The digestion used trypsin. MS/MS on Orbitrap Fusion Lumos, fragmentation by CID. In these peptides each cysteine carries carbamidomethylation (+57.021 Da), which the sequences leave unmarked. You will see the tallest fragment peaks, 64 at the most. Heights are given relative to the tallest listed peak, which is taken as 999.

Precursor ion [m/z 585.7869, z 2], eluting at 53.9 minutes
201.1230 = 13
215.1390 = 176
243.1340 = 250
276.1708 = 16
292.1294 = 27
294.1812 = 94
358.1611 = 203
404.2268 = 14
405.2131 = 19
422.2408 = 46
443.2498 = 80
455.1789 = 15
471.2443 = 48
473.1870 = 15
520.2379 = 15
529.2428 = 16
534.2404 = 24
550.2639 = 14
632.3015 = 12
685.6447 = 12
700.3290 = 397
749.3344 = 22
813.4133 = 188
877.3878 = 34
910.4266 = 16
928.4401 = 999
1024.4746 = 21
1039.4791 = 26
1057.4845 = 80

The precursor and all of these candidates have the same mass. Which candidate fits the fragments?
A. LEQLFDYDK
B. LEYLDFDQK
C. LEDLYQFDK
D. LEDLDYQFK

LEDLDYQFK (D). How many b and y ions does each candidate match? 5 for A, 5 for B, 9 for C and 12 for D.

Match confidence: 98%
What each peak is:
928.4401 → y7+
700.3290 → y5+
243.1340 → b2+
358.1611 → b3+
813.4133 → y6+
215.1390 → a2+
294.1812 → y2+
1057.4845 → y8+
443.2498 → a4+
471.2443 → b4+
422.2408 → y3+
877.3878 → b7+
292.1294 → int. YQ
1039.4791 → y8-H2O+
749.3344 → b6+
405.2131 → y3-NH3+
910.4266 → y7-H2O+
529.2428 → y8++
276.1708 → y2-H2O+
473.1870 → int. EDLD
520.2379 → y8-H2O++
404.2268 → y3-H2O+